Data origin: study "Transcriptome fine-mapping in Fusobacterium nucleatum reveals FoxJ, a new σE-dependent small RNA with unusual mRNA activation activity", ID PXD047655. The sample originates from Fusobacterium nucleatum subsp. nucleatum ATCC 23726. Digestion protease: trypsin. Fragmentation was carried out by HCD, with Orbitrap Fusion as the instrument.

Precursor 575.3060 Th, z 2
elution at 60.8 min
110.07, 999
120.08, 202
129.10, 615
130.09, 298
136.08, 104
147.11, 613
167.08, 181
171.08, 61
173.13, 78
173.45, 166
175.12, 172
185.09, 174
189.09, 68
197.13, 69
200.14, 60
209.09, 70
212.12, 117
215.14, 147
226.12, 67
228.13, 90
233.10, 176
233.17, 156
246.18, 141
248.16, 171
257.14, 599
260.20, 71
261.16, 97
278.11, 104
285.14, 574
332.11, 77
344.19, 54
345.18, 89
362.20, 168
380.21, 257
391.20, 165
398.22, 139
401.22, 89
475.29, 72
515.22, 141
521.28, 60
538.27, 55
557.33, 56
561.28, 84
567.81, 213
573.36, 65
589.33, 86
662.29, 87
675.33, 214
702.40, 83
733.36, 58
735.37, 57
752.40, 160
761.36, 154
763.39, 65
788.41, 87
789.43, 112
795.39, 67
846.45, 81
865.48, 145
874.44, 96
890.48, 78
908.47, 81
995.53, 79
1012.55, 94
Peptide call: HFIYNLNTK
Assignment confidence: 99%
Mods: none
Molecular formula: C54H80N14O14
Bond coverage: 8 of 8
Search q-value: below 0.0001
Protein's organism: Fusobacterium nucleatum
Annotation: y1 +K = 147.11; y2 +T = 248.16; y3 +N = 362.20; y4 +L = 475.29; y5 +N = 589.33; y6 +Y = 752.40; y7 +I = 865.48; y8 +F = 1012.55; b2 +HF = 285.14; b3 +I = 398.22; b4 +Y = 561.28; b5 +N = 675.33; b6 +L = 788.41; y1-H2O = 129.10; y1-NH3 = 130.09; y3-H2O = 344.19; y3-NH3 = 345.18; y6-NH3 = 735.37; b3-H2O = 380.21; a2 = 257.14; NL-CO internal = 200.14; NL internal = 228.13; FI-CO internal = 233.17; FI internal = 261.16; YN internal = 278.11; IYN internal = 391.20; FIYN internal = 538.27; imm. H = 110.07; imm. F = 120.08; imm. Y = 136.08